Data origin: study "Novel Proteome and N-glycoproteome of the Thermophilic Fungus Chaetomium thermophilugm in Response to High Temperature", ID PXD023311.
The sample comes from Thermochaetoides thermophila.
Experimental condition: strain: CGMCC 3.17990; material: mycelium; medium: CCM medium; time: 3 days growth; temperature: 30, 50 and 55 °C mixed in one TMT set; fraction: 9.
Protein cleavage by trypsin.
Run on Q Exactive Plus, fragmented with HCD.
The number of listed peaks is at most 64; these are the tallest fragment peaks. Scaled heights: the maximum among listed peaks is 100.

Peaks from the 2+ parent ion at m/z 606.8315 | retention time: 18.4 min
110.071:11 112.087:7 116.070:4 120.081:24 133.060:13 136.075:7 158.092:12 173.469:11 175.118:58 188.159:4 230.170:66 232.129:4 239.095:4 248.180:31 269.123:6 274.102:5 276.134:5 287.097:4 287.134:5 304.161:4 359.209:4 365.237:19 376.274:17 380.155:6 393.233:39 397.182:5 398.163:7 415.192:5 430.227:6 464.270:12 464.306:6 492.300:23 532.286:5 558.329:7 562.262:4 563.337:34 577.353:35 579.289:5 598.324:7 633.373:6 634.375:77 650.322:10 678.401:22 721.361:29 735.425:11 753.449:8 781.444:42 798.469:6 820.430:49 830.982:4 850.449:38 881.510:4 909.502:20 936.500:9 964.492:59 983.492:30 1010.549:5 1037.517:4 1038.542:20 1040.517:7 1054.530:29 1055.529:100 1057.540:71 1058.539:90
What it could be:
1) (+229.16)-YVAAFQER (confidence 99%)
Bonds covered: 7 of 7
Taxon: Chaetomium thermophilum
Precursor neutral mass: 1211.648 Da
Stretches of unproven order: none
Identified fragments: y1 +R at 175.118, y2 +E at 304.161, y4 +FQ at 579.289, y5 +A at 650.322, y6 +A at 721.361, y7 +V at 820.430, b1 +(+229.16)-Y at 393.233, b2 +V at 492.300, b3 +A at 563.337, b4 +A at 634.375, b5 +F at 781.444, b6 +Q at 909.502, b7 +E at 1038.542, y1-NH3 at 158.092, y2-NH3 at 287.134, y3-NH3 at 415.192, y4-NH3 at 562.262, a1 at 365.237, a2 at 464.306, a5 at 753.449, a6 at 881.510, a7 at 1010.549, prec-NH3++ at 598.324, immonium R-NH3 at 112.087, immonium F at 120.081, immonium Y at 136.075, intact tag at 230.170